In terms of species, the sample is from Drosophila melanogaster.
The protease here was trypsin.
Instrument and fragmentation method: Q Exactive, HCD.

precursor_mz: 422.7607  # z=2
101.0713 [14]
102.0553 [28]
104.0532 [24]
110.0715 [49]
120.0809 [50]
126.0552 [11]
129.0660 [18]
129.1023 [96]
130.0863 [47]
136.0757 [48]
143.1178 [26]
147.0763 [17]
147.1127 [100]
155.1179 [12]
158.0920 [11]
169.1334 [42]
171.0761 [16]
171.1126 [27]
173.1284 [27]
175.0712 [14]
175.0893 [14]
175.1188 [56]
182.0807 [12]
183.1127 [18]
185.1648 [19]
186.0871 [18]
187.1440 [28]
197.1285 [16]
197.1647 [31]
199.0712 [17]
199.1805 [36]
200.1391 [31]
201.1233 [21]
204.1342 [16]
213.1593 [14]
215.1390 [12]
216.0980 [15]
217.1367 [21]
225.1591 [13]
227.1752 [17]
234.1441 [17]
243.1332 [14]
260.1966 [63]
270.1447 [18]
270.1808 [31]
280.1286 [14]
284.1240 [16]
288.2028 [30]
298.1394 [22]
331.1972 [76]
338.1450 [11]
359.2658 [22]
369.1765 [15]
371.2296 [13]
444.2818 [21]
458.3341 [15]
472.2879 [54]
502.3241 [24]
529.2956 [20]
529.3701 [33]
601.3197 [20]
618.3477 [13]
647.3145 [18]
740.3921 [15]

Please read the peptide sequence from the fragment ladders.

Precursor m/z 422.7607, charge 2+, neutral mass 843.507 Da.

Reading from the C-terminal end, the y series starts at water plus a proton (19.018):
y1 147.1127: +128.0949 = K
y2 260.1966: +113.0839 = L/I
y3 359.2658: +99.0692 = V
y4 458.3341: +99.0683 = V
y5 529.3701: +71.0360 = A
From the last y ion up to MH+: 315.14 = a stretch that the mass alone does not identify

So far the sequence reads [gap 315.14]AVVLK, with masses in place of the unread parts. L is written for L/I.

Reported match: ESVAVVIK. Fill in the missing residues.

315.14: ESV, 315.143 by calculation
Total: 843.507 Da calculated, 843.507 Da from the precursor.

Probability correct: 0.99
Marked peaks:
y1 +K	147.11
y2 +I	260.20
y3 +V	359.27
y4 +V	458.33
y5 +A	529.37
y1-18	129.10
y1-17	130.09
b2-18	199.07
b3-18	298.14
b4-18	369.18
a1	102.06
internal VAV	270.18